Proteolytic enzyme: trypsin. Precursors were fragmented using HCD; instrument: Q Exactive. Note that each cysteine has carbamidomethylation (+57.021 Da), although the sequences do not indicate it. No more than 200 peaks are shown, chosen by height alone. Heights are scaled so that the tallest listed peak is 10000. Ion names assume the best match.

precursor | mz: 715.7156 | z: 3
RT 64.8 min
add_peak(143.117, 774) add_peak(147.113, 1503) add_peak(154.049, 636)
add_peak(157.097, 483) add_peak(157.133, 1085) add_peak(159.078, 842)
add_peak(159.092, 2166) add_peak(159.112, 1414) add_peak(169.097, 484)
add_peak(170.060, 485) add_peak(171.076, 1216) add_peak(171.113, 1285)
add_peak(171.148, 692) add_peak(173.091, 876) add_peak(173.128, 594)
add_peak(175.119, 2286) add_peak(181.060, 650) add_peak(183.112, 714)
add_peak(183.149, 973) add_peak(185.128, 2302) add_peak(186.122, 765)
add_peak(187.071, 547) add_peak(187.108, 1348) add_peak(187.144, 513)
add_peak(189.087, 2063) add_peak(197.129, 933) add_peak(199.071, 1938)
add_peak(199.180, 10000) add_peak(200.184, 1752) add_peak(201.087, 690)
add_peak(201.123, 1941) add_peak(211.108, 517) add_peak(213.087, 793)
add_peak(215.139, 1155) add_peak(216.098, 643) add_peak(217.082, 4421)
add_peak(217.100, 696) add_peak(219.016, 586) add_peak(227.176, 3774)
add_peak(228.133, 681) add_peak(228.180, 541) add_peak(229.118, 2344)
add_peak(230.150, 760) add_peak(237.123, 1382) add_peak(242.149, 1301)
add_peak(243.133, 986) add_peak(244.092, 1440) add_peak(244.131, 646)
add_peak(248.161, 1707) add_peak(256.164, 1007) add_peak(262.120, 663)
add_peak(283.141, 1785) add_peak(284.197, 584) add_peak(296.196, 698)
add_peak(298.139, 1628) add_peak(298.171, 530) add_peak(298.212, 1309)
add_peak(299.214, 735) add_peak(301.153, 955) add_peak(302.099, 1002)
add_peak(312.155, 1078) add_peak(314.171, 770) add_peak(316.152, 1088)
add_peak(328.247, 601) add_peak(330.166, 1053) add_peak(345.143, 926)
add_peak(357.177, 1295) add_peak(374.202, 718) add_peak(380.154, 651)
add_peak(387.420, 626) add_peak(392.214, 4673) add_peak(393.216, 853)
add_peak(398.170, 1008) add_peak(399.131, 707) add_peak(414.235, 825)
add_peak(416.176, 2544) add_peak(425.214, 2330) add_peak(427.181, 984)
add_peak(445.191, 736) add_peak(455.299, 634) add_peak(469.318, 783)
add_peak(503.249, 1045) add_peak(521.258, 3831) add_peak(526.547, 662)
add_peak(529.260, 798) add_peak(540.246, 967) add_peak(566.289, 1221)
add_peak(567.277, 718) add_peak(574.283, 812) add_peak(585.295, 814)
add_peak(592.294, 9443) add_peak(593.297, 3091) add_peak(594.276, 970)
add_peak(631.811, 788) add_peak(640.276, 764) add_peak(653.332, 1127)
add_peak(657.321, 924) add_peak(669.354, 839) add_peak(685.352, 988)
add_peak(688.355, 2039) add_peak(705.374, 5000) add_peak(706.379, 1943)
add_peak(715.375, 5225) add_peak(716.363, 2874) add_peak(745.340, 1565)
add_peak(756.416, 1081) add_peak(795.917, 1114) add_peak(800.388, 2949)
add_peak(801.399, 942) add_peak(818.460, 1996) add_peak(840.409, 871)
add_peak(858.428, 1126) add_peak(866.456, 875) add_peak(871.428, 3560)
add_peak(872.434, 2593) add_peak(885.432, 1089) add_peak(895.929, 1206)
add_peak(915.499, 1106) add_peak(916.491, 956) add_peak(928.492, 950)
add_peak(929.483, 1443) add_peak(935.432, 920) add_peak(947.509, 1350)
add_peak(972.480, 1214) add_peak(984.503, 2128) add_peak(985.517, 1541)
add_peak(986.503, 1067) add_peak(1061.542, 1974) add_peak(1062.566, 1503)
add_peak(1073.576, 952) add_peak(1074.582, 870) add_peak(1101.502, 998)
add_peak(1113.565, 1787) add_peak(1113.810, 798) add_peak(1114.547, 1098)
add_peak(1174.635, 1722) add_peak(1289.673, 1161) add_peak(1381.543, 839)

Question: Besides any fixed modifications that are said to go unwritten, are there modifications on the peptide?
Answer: No modifications to list.

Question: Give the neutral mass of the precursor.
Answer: 2144.125 Da, i.e. (m/z − 1.00728) × 3.

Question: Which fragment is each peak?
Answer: 147.113: y1 +K, 248.161: y2 +T, 392.214: y4 +GS, 521.258: y5 +E, 592.294: y6 +A, 705.374: y7 +I, 818.460: y8 +L, 947.509: y9 +E, 1061.542: y10 +N, 1174.635: y11 +I, 1289.673: y12 +D, 227.176: b2 +LL, 230.150: y2-H2O, 159.092: y3-H2O++, 374.202: y4-H2O, 503.249: y5-H2O, 574.283: y6-H2O, 688.355: y7-NH3, 929.483: y9-H2O, 296.196: b3-H2O, 199.180: a2, 298.212: int. LIA, 301.153: int. DGK, 312.155: int. LSE-H2O, 314.171: int. IAE, 330.166: int. LSE, 345.143: int. AEGS, 357.177: int. INE, 414.235: int. LDGK, 416.176: int. DGKD, 445.191: int. SELD, 200.184: a2 13C, 228.180: b2 13C, 393.216: y4 13C, 593.297: y6 13C, 706.379: y7 13C

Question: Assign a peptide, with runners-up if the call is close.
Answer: LLSELDGKDINELIAEGSTK
Match probability: 0.99
Next best: none close

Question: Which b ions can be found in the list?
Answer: b2.

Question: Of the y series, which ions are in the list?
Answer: y1, y2, y4, y5, y6, y7, y8, y9, y10, y11 and y12.

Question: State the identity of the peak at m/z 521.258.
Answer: The peak at m/z 521.258 belongs to y5, i.e. the last 5 residues (EGSTK), charge 1+.

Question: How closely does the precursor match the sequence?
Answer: The error is +1.7 ppm relative to the theoretical m/z of 715.7144.